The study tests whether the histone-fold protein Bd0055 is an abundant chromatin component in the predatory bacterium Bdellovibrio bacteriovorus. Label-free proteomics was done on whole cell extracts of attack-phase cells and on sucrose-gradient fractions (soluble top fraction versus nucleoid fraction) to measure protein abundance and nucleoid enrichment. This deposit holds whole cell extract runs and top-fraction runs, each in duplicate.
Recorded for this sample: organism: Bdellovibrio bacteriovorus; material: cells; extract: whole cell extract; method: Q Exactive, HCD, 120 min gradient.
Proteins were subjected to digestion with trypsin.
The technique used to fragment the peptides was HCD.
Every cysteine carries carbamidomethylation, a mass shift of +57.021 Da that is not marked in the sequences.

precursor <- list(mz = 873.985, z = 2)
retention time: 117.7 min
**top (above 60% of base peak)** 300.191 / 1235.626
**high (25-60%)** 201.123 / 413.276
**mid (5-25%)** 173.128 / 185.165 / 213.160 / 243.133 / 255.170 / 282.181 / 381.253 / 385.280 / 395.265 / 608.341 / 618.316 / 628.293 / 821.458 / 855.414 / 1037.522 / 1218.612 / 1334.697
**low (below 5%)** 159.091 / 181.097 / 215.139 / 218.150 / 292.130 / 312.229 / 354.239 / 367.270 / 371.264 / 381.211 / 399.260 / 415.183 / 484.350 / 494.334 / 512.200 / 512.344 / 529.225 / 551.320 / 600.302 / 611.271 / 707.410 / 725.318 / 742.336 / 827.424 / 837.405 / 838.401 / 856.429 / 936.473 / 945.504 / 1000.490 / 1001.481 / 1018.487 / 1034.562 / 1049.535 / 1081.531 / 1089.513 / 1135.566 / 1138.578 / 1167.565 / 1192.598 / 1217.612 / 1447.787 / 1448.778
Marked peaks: 218.15 y2 +AK, 381.21 y3 +Y, 551.32 y5 +GI, 608.34 y6 +G, 707.41 y7 +V, 821.46 y8 +N, 936.47 y9 +D, 1037.52 y10 +T, 1138.58 y11 +T, 1235.63 y12 +P, 618.32 y12^2, 1334.70 y13 +V, 1447.79 y14 +L, 201.12 b2 +SI, 300.19 b3 +V, 413.28 b4 +L, 512.34 b5 +V, 1217.61 y12-H2O, 1218.61 y12-NH3, 282.18 b3-H2O, 395.27 b4-H2O, 494.33 b5-H2O, 173.13 a2, 385.28 a4, 484.35 a5, 185.17 internal IV-CO, 213.16 internal IV, 312.23 internal VLV, 415.18 internal PTTD, 529.23 internal PTTDN, 628.29 internal PTTDNV, 1448.78 y14 iso1
Candidate: SIVLVPTTDNVGGIYAK (confidence 99%)
PTMs: none | Chemical formula: C79H131N19O25 | Matched intensity: 79% | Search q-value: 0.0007 | Protein match: Outer membrane protein beta-barrel domain-containing protein (B9G79_17760, A0A1Z3NCU7) | Location: 44-60 | Measured neutral mass: 1745.955 Da | Order taken from the database: S1-I2, G13-I14, A16-K17